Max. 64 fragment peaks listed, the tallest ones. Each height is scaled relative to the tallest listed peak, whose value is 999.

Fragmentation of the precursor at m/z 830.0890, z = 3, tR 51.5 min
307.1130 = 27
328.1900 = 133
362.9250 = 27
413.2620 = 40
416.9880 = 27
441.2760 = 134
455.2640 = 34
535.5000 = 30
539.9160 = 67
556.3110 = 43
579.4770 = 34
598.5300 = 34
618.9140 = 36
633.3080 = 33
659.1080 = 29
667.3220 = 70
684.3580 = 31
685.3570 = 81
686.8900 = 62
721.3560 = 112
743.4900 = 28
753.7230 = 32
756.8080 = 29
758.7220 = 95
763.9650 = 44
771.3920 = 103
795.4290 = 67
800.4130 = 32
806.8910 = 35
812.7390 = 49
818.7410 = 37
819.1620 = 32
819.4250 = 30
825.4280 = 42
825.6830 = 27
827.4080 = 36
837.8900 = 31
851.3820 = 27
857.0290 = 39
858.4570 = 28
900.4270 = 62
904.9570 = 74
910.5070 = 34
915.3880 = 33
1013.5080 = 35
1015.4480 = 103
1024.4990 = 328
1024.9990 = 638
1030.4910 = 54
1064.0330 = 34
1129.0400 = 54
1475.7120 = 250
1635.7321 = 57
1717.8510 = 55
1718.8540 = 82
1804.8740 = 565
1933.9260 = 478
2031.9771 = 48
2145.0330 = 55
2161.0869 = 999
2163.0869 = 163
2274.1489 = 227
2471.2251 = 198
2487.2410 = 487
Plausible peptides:
1) DVILNESELPILHTAYTPC[+57.0215]FR (very high)
Explained intensity: 59%
Residues the ladder does not order: D1-V2, P10-I11, L12-H13, T14-R21
Ions assigned:
- 1015.4480: y8
- 633.3080: y10++
- 1717.8510: y14
- 1804.8740: y15
- 1933.9260: y16
- 1024.4990: y17++
- 2161.0869: y18
- 2274.1489: y19
- 758.7220: y19+++
- 328.1900: b3
- 441.2760: b4
- 684.3580: b6
- 771.3920: b7
- 900.4270: b8
- 1013.5080: b9
- 667.3220: b6-NH3
- 1024.9990: y17++ M+1
- 1718.8540: y14 M+1

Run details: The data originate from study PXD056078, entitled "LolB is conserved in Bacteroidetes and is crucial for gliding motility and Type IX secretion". Sample source (organism): Flavobacterium johnsoniae. Enzyme used for proteolysis: trypsin. Instrument used: timsTOF Pro.